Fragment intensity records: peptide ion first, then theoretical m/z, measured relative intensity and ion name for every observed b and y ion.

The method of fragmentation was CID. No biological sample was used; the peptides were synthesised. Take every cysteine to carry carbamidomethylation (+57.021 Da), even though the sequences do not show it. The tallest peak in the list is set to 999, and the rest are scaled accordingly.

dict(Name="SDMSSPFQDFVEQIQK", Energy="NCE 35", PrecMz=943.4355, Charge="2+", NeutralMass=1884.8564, peak_mz=[275.171, 334.107, 388.255, 421.139, 508.171, 516.314, 645.357, 689.854, 733.370, 744.425, 752.292, 776.886, 842.406, 880.351, 891.493, 899.919, 995.378, 1006.520, 1134.579, 1142.446, 1241.514, 1281.647, 1370.557, 1378.700, 1465.732, 1498.615, 1552.764, 1611.700, 1739.758], rel=[20, 20, 70, 20, 70, 140, 350, 400, 260, 180, 30, 180, 250, 100, 160, 20, 90, 260, 110, 60, 170, 50, 90, 999, 150, 90, 40, 130, 90], ion=["y2", "b3", "y3", "b4", "b5", "y4", "y5", "y11^2", "y12^2", "y6", "b7", "y13^2", "y14^2", "b8", "y7", "y15^2", "b9", "y8", "y9", "b10", "b11", "y10", "b12", "y11", "y12", "b13", "y13", "b14", "b15"])

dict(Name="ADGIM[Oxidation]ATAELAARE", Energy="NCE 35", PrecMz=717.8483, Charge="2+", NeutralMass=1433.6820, peak_mz=[244.093, 304.162, 357.177, 375.199, 380.203, 446.236, 466.246, 504.212, 539.763, 559.320, 575.249, 596.306, 624.816, 644.322, 676.297, 682.330, 688.362, 747.334, 759.400, 860.447, 876.377, 931.484, 989.461, 1060.498, 1078.520, 1131.535, 1191.604, 1248.625, 1287.636], rel=[60, 290, 120, 480, 20, 729, 60, 180, 120, 480, 170, 190, 70, 999, 140, 260, 599, 120, 819, 889, 190, 969, 300, 380, 969, 230, 100, 20, 30], ion=["b3", "y2", "b4", "y3", "y7^2", "y4", "y9^2", "b5", "y10^2", "y5", "b6", "y11^2", "y12^2", "b13^2", "b7", "y13^2", "y6", "b8", "y7", "y8", "b9", "y9", "b10", "b11", "y10", "b12", "y11", "y12", "b13"])

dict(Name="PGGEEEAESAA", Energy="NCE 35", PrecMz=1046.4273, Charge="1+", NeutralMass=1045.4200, peak_mz=[341.146, 470.188, 577.246, 599.231, 670.268, 799.310, 886.342, 957.380], rel=[140, 300, 20, 290, 330, 999, 490, 929], ion=["b4", "b5", "y6", "b6", "b7", "b8", "b9", "b10"])

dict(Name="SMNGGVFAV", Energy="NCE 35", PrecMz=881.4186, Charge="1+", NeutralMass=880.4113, peak_mz=[333.123, 336.192, 435.260, 447.166, 492.282, 546.234, 549.303, 663.346, 693.302, 764.340], rel=[12, 50, 37, 25, 12, 412, 75, 325, 375, 999], ion=["b3", "y3", "y4", "b5", "y5", "b6", "y6", "y7", "b7", "b8"])

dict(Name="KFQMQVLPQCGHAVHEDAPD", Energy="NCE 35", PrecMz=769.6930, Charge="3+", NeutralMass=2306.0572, peak_mz=[231.098, 302.135, 663.328, 683.263, 716.799, 727.855, 762.397, 812.908, 822.875, 853.369, 875.481, 881.437, 886.905, 945.959, 952.425, 1003.472, 1016.454, 1038.991, 1047.449, 1089.988, 1432.591], rel=[80, 20, 20, 30, 90, 30, 20, 40, 10, 10, 90, 50, 10, 60, 30, 150, 20, 999, 10, 60, 20], ion=["y2", "y3", "b5", "y6", "y13^2", "b12^2", "b6", "b14^2", "y15^2", "y8", "b7", "b15^2", "y16^2", "b16^2", "y17^2", "b17^2", "y18^2", "b18^2", "y10", "y19^2", "y13"])

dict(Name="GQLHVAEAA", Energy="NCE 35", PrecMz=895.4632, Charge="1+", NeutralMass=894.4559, peak_mz=[436.230, 535.299, 597.299, 606.336, 710.383, 735.378, 806.416], rel=[110, 450, 70, 240, 50, 619, 999], ion=["b4", "b5", "y6", "b6", "y7", "b7", "b8"])

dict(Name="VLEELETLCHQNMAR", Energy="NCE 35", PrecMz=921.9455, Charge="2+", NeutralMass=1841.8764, peak_mz=[342.202, 377.197, 458.697, 471.245, 491.239, 515.240, 565.763, 584.329, 612.800, 619.298, 630.285, 686.827, 713.372, 733.851, 751.348, 756.357, 799.371, 814.419, 815.869, 834.890, 872.411, 916.388, 927.503, 1029.472, 1087.534, 1130.519, 1224.593, 1259.562, 1352.651, 1372.646, 1466.694, 1501.689, 1597.735, 1630.731, 1668.772], rel=[40, 40, 10, 110, 200, 10, 30, 90, 20, 390, 60, 250, 80, 40, 270, 659, 20, 110, 440, 10, 170, 430, 40, 579, 60, 999, 180, 769, 210, 210, 80, 70, 90, 50, 140], ion=["b3", "y3", "y7^2", "b4", "y4", "y8^2", "y9^2", "b5", "b10^2", "y5", "y10^2", "y11^2", "b6", "b12^2", "y12^2", "y6", "b13^2", "b7", "y13^2", "b14^2", "y14^2", "y7", "b8", "y8", "b9", "y9", "b10", "y10", "b11", "y11", "b12", "y12", "b13", "y13", "b14"])

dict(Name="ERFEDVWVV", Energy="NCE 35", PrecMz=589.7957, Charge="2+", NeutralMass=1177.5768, peak_mz=[217.155, 286.151, 403.234, 481.722, 502.302, 531.256, 562.262, 776.357, 962.437, 1061.505], rel=[30, 30, 50, 80, 20, 999, 90, 90, 130, 30], ion=["y2", "b2", "y3", "b7^2", "y4", "b8^2", "b4", "b6", "b7", "b8"])

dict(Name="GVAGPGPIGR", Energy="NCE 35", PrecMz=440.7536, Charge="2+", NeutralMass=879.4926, peak_mz=[157.097, 175.119, 228.134, 232.140, 285.156, 298.679, 327.190, 362.709, 382.208, 412.243, 499.299, 596.352, 649.367, 653.373, 706.388, 724.410], rel=[100, 20, 100, 100, 270, 480, 220, 999, 20, 30, 50, 749, 90, 380, 10, 290], ion=["b2", "y1", "b3", "y2", "b4", "y6^2", "y7^2", "y8^2", "b5", "y9^2", "y5", "y6", "b8", "y7", "b9", "y8"])

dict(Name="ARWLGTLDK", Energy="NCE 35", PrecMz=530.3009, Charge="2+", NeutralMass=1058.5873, peak_mz=[228.146, 262.140, 343.193, 375.224, 399.735, 414.225, 416.732, 457.248, 476.271, 494.782, 584.330, 646.377, 685.378, 798.462, 832.456, 913.489], rel=[90, 320, 10, 120, 30, 120, 20, 70, 190, 70, 140, 90, 270, 549, 190, 999], ion=["b2", "y2", "b6^2", "y3", "b7^2", "b3", "y7^2", "b8^2", "y4", "y8^2", "b5", "y6", "b6", "b7", "y7", "b8"])

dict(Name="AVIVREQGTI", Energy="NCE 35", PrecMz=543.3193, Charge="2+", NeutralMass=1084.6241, peak_mz=[171.113, 233.150, 270.187, 284.197, 290.171, 383.265, 398.737, 401.725, 418.230, 427.248, 458.267, 477.772, 539.366, 668.409, 703.373, 796.468, 802.442, 853.489, 915.526, 954.537], rel=[70, 50, 30, 230, 150, 170, 30, 160, 60, 30, 999, 769, 10, 120, 370, 519, 420, 110, 370, 190], ion=["b2", "y2", "b5^2", "b3", "y3", "b4", "b7^2", "y7^2", "y4", "b8^2", "y8^2", "b9^2", "b5", "b6", "y6", "b7", "y7", "b8", "y8", "b9"])

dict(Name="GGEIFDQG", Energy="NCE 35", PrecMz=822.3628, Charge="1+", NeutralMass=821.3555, peak_mz=[319.125, 357.177, 466.193, 504.245, 579.277, 619.272, 708.320, 747.331, 765.341], rel=[10, 80, 170, 240, 130, 320, 70, 999, 40], ion=["y3", "b4", "y4", "b5", "y5", "b6", "y6", "b7", "y7"])

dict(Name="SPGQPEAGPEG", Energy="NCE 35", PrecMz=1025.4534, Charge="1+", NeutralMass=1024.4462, peak_mz=[302.135, 359.156, 370.172, 430.193, 596.267, 656.289, 667.305, 724.326, 784.347, 841.369, 938.421, 950.421], rel=[10, 20, 20, 60, 80, 999, 160, 150, 30, 110, 40, 140], ion=["y3", "y4", "b4", "y5", "b6", "y7", "b7", "b8", "y8", "y9", "y10", "b10"])